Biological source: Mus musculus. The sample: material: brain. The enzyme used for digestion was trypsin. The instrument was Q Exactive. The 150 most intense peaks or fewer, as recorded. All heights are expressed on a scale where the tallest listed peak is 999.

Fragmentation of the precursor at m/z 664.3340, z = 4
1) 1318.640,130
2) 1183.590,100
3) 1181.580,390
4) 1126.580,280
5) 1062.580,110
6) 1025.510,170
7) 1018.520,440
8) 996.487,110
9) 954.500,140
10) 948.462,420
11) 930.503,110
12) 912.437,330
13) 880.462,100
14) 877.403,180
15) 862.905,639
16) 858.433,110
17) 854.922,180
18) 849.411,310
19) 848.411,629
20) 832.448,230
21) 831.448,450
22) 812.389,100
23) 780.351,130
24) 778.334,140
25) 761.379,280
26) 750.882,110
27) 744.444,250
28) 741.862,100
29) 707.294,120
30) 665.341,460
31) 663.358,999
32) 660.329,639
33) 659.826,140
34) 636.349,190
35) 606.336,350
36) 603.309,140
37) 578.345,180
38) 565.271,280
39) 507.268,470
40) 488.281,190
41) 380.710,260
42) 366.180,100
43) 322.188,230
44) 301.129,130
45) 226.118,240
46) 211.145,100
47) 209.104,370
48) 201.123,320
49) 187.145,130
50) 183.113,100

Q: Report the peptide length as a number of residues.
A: 26 amino acid residues.

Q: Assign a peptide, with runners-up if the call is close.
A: AHLAGGVGPAVGWYHYAVSTGDEALR, 0.99

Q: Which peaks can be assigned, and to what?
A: b2 = 209.104; int(GPA) = 226.118; int(YH) = 301.129; b3 = 322.188; b9(2+) = 380.710; y4 = 488.281; b6 = 507.268; a7 = 578.345; y5 = 603.309; b7 = 606.336; y12(2+) = 659.826; y6 = 660.329; y7 = 761.379; b10 = 831.448; b10 isotope = 832.448; y8 = 848.411; y8 isotope = 849.411; y15(2+) = 862.905; y16(2+) = 912.437; y18(2+) = 996.487; y10 = 1018.520; y11 = 1181.580; y12 = 1318.640

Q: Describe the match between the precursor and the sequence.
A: Computed m/z 664.3332, giving +1.2 ppm error.

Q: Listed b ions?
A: b2, b3, b6, b7, b9 and b10.

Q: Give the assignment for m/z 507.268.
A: The signal at m/z 507.268 corresponds to b6, namely the first 6 residues (AHLAGG), charge 1+.